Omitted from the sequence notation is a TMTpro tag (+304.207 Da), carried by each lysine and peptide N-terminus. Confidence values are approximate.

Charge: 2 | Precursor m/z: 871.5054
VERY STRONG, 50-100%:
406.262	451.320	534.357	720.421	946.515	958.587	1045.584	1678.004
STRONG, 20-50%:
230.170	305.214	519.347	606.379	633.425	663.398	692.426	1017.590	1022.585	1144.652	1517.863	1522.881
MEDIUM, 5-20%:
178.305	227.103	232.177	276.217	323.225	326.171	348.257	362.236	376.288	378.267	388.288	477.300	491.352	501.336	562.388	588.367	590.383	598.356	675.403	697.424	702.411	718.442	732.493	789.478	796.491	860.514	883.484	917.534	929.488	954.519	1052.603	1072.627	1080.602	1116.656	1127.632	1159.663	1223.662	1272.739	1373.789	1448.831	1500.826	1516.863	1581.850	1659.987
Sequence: TISNPEVVM[+15.9949]K
Chance of being right: 99%
Modifications: oxidation on M9 | Elemental formula: C64[13C]14H134N14[15N]4O23S | Calculated mass: 1740.9941 Da | Precursor error: +1.2 ppm | Cleavages seen: 8 of 9 | Source protein: Afadin (Afdn, Q9QZQ1) | Protein positions: 214-223 | Species: Mus musculus | Precursor neutral mass: 1740.996 Da | Order not shown by the fragments: P5-E6
Matched peaks:
ion	m/z
y1	451.320
y2	598.356
y3	697.424
y4	796.491
y6	1022.585
y8	1223.662
b1	406.262
b2	519.347
b3	606.379
b4	720.421
b6	946.515
b7	1045.584
b8	1144.652
y2-CH4SO	534.357
y3-CH4SO	633.425
y4-CH4SO	732.493
y6-CH4SO	958.587
y7-CH4SO	1072.627
y8-CH4SO	1159.663
b2-H2O	501.336
b3-H2O	588.367
b4-H2O	702.411
b6-NH3	929.488
b8-NH3	1127.632
a1	378.267
a2	491.352
a4	692.426
a7	1017.590
a8	1116.656
PE internal	227.103
PEV internal	326.171
whole tag	305.214

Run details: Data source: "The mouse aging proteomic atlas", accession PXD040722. The sample is from Mus musculus. Recorded for this sample: strain: C57BL/6J; genotype: wild type; mixed in run: ages 6, 15, 24 and 30 months. The protein sample was treated with trypsin for digestion. The instrument in this experiment was Orbitrap Fusion Lumos.